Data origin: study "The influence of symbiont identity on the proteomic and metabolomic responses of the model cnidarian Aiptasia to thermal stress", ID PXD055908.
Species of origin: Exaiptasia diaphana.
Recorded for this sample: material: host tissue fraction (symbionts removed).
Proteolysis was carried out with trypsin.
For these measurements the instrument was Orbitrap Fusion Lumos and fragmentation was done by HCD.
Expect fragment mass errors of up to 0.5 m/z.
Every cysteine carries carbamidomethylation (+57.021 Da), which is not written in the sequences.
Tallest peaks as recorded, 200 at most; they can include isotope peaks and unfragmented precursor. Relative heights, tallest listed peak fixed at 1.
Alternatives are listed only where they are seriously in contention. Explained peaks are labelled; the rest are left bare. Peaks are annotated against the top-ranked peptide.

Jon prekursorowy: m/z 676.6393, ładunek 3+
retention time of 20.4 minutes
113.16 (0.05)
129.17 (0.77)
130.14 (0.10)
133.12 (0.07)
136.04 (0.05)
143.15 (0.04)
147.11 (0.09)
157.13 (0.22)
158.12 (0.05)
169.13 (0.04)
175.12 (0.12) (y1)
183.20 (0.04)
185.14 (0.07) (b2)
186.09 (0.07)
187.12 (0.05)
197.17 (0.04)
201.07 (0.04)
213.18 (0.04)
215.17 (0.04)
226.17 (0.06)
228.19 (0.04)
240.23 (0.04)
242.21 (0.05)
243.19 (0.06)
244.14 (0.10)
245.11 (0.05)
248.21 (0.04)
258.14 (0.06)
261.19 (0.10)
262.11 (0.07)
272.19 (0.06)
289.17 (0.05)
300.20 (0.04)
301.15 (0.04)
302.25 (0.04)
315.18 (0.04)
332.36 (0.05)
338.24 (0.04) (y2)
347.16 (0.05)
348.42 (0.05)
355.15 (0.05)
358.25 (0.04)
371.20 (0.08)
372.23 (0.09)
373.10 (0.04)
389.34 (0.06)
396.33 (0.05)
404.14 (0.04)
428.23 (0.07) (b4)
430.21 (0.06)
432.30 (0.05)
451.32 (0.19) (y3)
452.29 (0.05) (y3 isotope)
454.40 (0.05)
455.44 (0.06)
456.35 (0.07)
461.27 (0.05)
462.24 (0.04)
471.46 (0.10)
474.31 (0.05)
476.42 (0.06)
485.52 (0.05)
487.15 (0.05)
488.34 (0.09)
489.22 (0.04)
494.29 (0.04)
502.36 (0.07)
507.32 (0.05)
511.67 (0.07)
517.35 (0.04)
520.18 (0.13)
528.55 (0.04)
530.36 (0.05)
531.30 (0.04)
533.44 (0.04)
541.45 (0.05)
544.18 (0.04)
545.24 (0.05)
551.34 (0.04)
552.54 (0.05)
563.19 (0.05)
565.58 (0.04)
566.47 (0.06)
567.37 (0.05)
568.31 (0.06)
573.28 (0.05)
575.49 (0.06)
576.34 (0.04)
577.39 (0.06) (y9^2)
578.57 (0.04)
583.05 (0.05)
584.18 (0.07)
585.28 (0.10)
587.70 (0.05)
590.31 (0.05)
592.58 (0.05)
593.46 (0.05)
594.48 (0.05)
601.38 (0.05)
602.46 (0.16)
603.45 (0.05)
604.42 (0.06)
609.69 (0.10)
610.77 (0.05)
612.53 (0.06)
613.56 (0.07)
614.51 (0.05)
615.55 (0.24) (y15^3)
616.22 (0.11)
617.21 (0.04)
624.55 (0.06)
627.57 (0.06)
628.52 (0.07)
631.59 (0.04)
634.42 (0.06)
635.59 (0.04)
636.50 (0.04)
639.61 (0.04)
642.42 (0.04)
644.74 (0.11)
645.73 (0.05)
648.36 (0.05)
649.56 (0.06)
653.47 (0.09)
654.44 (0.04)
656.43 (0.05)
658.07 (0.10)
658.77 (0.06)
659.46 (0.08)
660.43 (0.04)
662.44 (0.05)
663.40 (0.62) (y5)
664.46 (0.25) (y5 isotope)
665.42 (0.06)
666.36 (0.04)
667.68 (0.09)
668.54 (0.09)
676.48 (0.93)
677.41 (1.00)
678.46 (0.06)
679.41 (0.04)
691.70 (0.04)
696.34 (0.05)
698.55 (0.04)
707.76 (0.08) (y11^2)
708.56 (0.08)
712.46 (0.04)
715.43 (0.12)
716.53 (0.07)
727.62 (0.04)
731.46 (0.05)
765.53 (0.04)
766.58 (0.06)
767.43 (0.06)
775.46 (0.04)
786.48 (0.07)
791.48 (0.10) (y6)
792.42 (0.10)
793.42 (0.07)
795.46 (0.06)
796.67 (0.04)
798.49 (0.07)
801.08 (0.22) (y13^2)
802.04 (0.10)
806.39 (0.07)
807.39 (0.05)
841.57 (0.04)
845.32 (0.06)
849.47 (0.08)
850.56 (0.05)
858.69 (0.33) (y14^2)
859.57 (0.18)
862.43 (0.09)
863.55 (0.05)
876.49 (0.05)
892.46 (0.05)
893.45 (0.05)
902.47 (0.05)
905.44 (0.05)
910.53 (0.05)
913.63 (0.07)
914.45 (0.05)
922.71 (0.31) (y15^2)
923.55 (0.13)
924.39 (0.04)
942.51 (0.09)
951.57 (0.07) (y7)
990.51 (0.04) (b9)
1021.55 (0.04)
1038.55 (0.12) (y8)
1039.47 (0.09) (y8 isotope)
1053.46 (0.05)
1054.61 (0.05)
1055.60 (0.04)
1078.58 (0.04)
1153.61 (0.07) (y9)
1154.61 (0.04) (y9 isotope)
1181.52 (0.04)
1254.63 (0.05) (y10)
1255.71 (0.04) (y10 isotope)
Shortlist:
1. ALKDGECTDSCKPDLYR	strong
Precursor mass error: -6.3 ppm | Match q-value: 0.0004 | Order taken from the database: A1-L2, G5-E6, P13-D14